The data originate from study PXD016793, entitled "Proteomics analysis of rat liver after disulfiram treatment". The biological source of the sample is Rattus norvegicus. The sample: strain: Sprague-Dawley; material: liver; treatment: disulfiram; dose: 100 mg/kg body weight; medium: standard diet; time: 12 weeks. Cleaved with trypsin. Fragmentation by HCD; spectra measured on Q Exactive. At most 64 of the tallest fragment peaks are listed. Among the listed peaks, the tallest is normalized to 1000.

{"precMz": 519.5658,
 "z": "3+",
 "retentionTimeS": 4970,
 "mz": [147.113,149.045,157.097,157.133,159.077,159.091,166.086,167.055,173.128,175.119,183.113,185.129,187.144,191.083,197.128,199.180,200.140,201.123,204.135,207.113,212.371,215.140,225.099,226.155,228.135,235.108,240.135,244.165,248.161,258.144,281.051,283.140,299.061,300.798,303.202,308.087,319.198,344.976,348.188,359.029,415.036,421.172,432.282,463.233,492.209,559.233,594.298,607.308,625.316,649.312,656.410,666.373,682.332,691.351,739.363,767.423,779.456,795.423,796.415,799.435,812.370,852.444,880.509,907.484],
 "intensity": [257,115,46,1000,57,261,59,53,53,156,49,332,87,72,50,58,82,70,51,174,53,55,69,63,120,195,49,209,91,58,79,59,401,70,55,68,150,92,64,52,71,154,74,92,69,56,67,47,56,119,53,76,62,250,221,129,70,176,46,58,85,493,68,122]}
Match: KEDEGWYWC(+57.02)GVK, probability 90%
Modified residues: carbamidomethylation on C9; Chemical formula: C71H97N17O21S; Calculated monoisotopic mass: 1555.6766 Da; Share of listed intensity explained: 13%; Cleavages seen: 7 of 11; Observed mass: 1555.676 Da; Residues the ladder does not order: K1-E2, D3-G5, G10-V11
Matched peaks: y1 +K at 147.113; y3 +GV at 303.202; y4 +C(+57.02) at 463.233; y5 +W at 649.312; y6 +Y at 812.370; b2 +KE at 258.144; b5 +DEG at 559.233; b2-H2O at 240.135; imm(W) at 159.091